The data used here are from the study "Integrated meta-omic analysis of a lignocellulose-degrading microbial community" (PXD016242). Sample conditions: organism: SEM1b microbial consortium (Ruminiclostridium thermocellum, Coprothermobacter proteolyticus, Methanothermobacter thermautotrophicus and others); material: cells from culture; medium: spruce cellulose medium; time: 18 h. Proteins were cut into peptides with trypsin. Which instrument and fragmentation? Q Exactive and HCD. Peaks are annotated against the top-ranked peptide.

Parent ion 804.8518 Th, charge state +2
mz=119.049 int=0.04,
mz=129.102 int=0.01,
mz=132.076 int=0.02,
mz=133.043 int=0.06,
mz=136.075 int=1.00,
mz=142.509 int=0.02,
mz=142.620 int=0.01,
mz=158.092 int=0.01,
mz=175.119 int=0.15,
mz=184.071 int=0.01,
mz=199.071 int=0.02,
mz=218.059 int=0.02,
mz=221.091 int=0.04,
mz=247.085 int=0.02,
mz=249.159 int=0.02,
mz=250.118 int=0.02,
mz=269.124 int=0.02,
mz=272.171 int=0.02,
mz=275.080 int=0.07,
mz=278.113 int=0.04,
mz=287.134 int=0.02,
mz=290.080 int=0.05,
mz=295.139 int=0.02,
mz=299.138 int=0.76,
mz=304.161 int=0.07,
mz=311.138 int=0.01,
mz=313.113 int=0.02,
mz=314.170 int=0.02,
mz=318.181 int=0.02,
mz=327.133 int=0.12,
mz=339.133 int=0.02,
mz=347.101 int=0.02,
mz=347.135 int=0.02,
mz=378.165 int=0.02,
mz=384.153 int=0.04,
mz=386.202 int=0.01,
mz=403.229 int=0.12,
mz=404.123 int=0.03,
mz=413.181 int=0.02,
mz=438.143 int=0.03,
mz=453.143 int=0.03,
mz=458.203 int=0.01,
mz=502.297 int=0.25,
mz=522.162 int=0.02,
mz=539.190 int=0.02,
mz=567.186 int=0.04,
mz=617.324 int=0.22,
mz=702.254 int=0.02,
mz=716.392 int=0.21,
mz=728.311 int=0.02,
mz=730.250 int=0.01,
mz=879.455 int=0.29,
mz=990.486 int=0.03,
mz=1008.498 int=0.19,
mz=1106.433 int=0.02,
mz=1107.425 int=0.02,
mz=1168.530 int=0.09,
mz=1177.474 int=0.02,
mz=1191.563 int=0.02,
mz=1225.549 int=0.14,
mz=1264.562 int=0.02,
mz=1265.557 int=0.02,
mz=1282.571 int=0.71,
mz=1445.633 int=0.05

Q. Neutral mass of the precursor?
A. From (m/z − 1.00728) × 2 we get 1607.689 Da.

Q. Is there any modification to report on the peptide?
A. Yes, the peptide carries carbamidomethylation on C5.

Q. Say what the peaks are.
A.
mz,ion
175.12,y1
304.16,y2
403.23,y3
502.30,y4
617.32,y5
716.39,y6
879.46,y7
1008.50,y8
1168.53,y9
1225.55,y10
1282.57,y11
1445.63,y12
327.13,b2
384.15,b3
730.25,b6
158.09,y1-NH3
287.13,y2-NH3
386.20,y3-NH3
990.49,y8-H2O
1264.56,y11-H2O
299.14,a2
702.25,a6
218.06,internal GC(cam)
221.09,internal YG
275.08,internal GGC(cam)
278.11,internal YGG
290.08,internal C(cam)E
314.17,internal VDV
347.10,internal GC(cam)E
378.17,internal YVD
404.12,internal GGC(cam)E
438.14,internal YGGC(cam)
453.14,internal C(cam)EY
133.04,imm C(cam)
136.08,imm Y
1265.56,y11-H2O M+1

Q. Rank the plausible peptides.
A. YYGGC(cam)EYVDVVER 0.99

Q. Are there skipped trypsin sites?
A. Missed sites: 0.

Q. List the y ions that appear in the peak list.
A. y1, y2, y3, y4, y5, y6, y7, y8, y9, y10, y11 and y12.

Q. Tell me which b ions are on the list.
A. b2, b3 and b6.